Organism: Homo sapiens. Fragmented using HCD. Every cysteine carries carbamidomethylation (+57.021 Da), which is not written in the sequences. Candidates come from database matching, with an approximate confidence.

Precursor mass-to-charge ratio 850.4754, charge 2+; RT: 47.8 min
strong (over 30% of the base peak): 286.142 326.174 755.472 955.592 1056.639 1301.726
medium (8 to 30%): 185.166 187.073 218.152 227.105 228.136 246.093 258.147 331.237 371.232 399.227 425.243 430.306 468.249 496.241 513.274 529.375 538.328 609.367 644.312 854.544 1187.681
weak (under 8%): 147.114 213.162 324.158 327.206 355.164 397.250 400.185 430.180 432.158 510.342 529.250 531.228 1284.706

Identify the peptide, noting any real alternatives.
ADVINMTTVPEVVLAK (confidence 99%)

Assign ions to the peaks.
147.114 (y1), 185.166 (internal VI-CO), 187.073 (b2), 213.162 (internal VI), 218.152 (y2), 227.105 (internal PE), 228.136 (internal IN), 246.093 (internal NM), 258.147 (a3), 286.142 (b3), 326.174 (internal VPE), 327.206 (internal VIN), 331.237 (y3), 371.232 (a4), 399.227 (b4), 425.243 (internal VPEV), 430.306 (y4), 496.241 (b5-NH3), 513.274 (b5), 529.375 (y5), 538.328 (internal PEVVL), 609.367 (internal PEVVLA), 644.312 (b6), 755.472 (y7), 854.544 (y8), 955.592 (y9), 1056.639 (y10), 1187.681 (y11), 1284.706 (y12-NH3), 1301.726 (y12)

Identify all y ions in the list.
y1, y2, y3, y4, y5, y7, y8, y9, y10, y11 and y12.

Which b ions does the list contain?
b2, b3, b4, b5 and b6.

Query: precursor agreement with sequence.
The calculated m/z equals 850.4686; accordingly, the error equals +8.0 ppm.